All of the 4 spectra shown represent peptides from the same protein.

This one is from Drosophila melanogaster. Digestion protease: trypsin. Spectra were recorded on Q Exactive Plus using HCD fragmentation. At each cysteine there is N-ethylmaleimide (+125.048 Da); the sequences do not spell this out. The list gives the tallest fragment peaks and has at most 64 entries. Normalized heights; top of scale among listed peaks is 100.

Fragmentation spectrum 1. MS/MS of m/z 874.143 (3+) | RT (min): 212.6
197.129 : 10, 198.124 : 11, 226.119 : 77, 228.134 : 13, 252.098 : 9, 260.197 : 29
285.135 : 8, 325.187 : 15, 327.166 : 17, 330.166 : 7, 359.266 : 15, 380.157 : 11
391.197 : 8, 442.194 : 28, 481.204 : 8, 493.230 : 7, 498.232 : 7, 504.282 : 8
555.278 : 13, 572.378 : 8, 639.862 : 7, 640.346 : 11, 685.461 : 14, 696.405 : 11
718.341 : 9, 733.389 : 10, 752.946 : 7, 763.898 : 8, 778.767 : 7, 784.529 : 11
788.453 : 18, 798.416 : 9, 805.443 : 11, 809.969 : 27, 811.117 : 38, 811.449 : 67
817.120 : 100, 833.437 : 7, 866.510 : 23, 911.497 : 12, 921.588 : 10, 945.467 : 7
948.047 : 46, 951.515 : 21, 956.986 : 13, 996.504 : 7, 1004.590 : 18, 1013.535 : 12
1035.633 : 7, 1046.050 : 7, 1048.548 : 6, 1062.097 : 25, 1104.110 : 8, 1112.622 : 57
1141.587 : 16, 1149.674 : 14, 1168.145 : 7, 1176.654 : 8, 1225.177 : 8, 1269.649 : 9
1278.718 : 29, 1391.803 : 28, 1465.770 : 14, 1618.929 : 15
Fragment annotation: 260.20 -> y2 | 359.27 -> y3 | 572.38 -> y5 | 685.46 -> y6 | 784.53 -> y7 | 921.59 -> y8 | 1035.63 -> y9 | 1149.67 -> y10 | 1278.72 -> y11 | 639.86 -> y11²⁺ | 1391.80 -> y12 | 696.41 -> y12²⁺ | 752.95 -> y13²⁺ | 1618.93 -> y14 | 809.97 -> y14²⁺ | 866.51 -> y15²⁺ | 948.05 -> y16²⁺ | 1004.59 -> y17²⁺ | 1062.10 -> y18²⁺ | 1112.62 -> y19²⁺ | 1176.65 -> y20²⁺ | 1225.18 -> y21²⁺ | 817.12 -> y21³⁺ | 498.23 -> b5 | 1104.11 -> y19-NH3²⁺ | 1168.15 -> y20-NH3²⁺ | 252.10 -> b3-NH3 | 380.16 -> b4-NH3 | 481.20 -> b5-NH3 | 198.12 -> int. PQ-CO | 226.12 -> int. PQ | 228.13 -> int. IN | 327.17 -> int. PQT | 330.17 -> int. TDI | 391.20 -> int. YIN | 442.19 -> int. PQTD | 493.23 -> int. TDIY | 504.28 -> int. IYIN | 555.28 -> int. PQTDI | 718.34 -> int. PQTDIY
Top candidate: GNPQTDIYINIIENNHVLNVVLK
Confidence: secure, 99%

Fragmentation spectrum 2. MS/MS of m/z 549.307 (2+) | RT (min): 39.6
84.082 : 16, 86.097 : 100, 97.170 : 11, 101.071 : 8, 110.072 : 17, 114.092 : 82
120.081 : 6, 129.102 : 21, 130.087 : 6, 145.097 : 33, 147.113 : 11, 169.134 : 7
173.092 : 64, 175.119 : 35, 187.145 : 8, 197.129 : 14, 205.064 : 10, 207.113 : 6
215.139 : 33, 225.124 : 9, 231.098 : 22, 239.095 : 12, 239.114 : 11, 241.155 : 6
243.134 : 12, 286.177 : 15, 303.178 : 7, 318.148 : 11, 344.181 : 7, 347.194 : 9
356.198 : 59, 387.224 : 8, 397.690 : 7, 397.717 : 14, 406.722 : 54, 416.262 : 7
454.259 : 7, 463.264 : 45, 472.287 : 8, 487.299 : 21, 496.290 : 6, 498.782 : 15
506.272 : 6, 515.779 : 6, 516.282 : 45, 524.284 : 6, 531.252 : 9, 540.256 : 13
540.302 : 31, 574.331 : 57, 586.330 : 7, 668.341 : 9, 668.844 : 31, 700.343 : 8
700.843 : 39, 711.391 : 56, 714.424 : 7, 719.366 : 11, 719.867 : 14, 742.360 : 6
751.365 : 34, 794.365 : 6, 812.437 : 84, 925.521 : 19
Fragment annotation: 175.12 -> y1 | 303.18 -> y2 | 416.26 -> y3 | 487.30 -> y4 | 574.33 -> y5 | 711.39 -> y6 | 356.20 -> y6²⁺ | 812.44 -> y7 | 406.72 -> y7²⁺ | 925.52 -> y8 | 463.26 -> y8²⁺ | 498.78 -> y9²⁺ | 173.09 -> b2 | 286.18 -> b3 | 387.22 -> b4 | 524.28 -> b5 | 347.19 -> y6-H2O²⁺ | 397.72 -> y7-H2O²⁺ | 454.26 -> y8-H2O²⁺ | 506.27 -> b5-H2O | 145.10 -> a2 | 496.29 -> a5 | 540.30 -> prec-H2O²⁺ | 187.15 -> int. IT-CO | 197.13 -> int. IT-H2O | 215.14 -> int. IT | 239.11 -> int. TH | 86.10 -> immonium L/I | 101.07 -> immonium Q | 110.07 -> immonium H
Top candidate: TAITHSALQR
Confidence: secure, 99%

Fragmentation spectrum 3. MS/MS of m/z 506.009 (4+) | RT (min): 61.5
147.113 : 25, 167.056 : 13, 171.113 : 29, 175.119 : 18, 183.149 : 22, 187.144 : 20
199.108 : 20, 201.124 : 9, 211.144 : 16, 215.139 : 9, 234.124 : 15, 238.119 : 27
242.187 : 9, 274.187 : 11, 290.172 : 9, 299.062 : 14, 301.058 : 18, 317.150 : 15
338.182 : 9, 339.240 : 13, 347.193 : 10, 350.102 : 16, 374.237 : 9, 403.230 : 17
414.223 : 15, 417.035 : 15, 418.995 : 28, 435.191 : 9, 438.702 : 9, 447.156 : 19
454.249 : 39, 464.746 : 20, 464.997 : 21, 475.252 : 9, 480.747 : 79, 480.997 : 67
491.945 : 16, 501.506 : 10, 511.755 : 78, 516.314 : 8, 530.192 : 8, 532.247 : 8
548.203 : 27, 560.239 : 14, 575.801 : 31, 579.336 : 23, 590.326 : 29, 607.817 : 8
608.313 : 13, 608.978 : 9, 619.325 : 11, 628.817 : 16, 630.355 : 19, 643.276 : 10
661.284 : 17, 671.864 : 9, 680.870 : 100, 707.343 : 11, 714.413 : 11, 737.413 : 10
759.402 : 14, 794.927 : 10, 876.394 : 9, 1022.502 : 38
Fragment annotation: 147.11 -> y1 | 347.19 -> y3 | 475.25 -> y4 | 1022.50 -> y9 | 511.76 -> y9²⁺ | 575.80 -> y10²⁺ | 680.87 -> y12²⁺ | 454.25 -> y12³⁺ | 737.41 -> y13²⁺ | 491.95 -> y13³⁺ | 794.93 -> y14²⁺ | 608.31 -> y16³⁺ | 480.75 -> y17⁴⁺ | 199.11 -> b2 | 548.20 -> b5 | 661.28 -> b6 | 671.86 -> y12-H2O²⁺ | 530.19 -> b5-H2O | 643.28 -> b6-H2O | 171.11 -> a2 | 501.51 -> prec-H2O⁴⁺ | 183.15 -> int. IP-CO | 211.14 -> int. IP | 339.24 -> int. PIK | 350.10 -> int. SM[+15.9949]D | 447.16 -> int. PSM[+15.9949]D | 560.24 -> int. PSM[+15.9949]DI | 481.00 -> y17⁴⁺ M+1
Top candidate: TPSM[+15.9949]DIPIKPGQQHQAEK
Confidence: secure, 99%
Looks chimeric with: LKESATQENIEVR (3+), giving 175.12 -> y1 | 242.19 -> b2 | 274.19 -> y2 | 403.23 -> y3 | 516.31 -> y4 | 630.36 -> y5 | 759.40 -> y6

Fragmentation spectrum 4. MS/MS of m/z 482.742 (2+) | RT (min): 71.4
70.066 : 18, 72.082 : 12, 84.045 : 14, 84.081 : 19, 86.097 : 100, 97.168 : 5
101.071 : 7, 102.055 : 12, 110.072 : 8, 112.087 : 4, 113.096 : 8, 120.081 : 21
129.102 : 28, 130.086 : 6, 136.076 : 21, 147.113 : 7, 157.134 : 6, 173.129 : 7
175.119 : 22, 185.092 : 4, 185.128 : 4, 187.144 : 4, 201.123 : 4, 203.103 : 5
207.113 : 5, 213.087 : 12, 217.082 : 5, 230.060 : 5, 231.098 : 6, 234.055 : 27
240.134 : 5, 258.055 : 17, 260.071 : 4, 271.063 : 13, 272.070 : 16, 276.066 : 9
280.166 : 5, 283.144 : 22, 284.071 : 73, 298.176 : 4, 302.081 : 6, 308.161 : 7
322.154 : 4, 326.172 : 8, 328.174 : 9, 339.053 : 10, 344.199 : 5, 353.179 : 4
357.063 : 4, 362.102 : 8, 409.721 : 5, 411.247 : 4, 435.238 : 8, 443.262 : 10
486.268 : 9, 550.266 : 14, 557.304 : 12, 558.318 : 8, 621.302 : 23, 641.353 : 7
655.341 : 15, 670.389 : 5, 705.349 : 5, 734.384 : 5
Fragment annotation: 175.12 -> y1 | 322.15 -> y2 | 435.24 -> y3 | 550.27 -> y4 | 621.30 -> y5 | 734.38 -> y6 | 231.10 -> b2 | 486.27 -> y4-CH4SO | 557.30 -> y5-CH4SO | 670.39 -> y6-CH4SO | 213.09 -> b2-H2O | 326.17 -> b3-H2O | 102.06 -> a1 | 203.10 -> a2 | 84.05 -> immonium E-H2O | 86.10 -> immonium L/I | 112.09 -> immonium R-NH3
Top candidate: ETIADIM[+15.9949]R
Confidence: secure, 99%

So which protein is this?
DNA-directed RNA polymerase I subunit RPA1 (RpI1, P91875).